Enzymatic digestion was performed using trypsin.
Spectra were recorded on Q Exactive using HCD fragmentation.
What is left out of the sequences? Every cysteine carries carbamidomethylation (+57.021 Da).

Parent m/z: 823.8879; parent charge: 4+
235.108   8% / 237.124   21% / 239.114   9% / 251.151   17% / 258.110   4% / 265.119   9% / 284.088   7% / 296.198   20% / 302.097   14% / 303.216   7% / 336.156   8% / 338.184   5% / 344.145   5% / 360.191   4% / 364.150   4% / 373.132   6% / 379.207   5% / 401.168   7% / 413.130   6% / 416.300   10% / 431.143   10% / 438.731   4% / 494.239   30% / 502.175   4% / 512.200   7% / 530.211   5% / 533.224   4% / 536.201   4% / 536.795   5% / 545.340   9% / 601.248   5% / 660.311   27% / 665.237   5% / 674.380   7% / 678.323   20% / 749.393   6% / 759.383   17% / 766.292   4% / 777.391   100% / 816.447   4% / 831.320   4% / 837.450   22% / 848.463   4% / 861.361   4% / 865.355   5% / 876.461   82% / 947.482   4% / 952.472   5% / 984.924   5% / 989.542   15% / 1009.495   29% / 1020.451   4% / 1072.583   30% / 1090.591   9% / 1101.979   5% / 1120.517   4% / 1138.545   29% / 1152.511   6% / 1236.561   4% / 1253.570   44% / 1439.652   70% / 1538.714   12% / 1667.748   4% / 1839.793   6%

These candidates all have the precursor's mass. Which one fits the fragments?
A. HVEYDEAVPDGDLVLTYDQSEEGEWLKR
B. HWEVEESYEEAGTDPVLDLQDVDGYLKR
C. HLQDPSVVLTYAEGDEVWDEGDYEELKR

Answer: C (HLQDPSVVLTYAEGDEVWDEGDYEELKR). How many b and y ions does each candidate match? 3 for A, 2 for B and 26 for C.

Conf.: 99%
What each peak is:
- y2, 303.216
- y3, 416.300
- y4, 545.340
- y5, 674.380
- y6, 837.450
- y7, 952.472
- y8, 1009.495
- y9, 1138.545
- y10, 1253.570
- y11, 1439.652
- y12, 1538.714
- y13, 1667.748
- y15, 1839.793
- y16++, 984.924
- y17++, 1020.451
- y18++, 1101.979
- y19++, 1152.511
- b2, 251.151
- b3, 379.207
- b4, 494.239
- b6, 678.323
- b7, 777.391
- b8, 876.461
- b8++, 438.731
- b9, 989.542
- b10, 1090.591
- y9-H2O, 1120.517
- y10-NH3, 1236.561
- b6-H2O, 660.311
- b7-H2O, 759.383
- b10-H2O, 1072.583
- b10-H2O++, 536.795
- a7, 749.393
- a8, 848.463
- int YA, 235.108
- int TY-CO, 237.124
- int AEG, 258.110
- int TY, 265.119
- int EGD-H2O, 284.088
- int EGD, 302.097
- int TYA, 336.156
- int DEV, 344.145
- int YAE, 364.150
- int GDEV, 401.168
- int EGDE, 431.143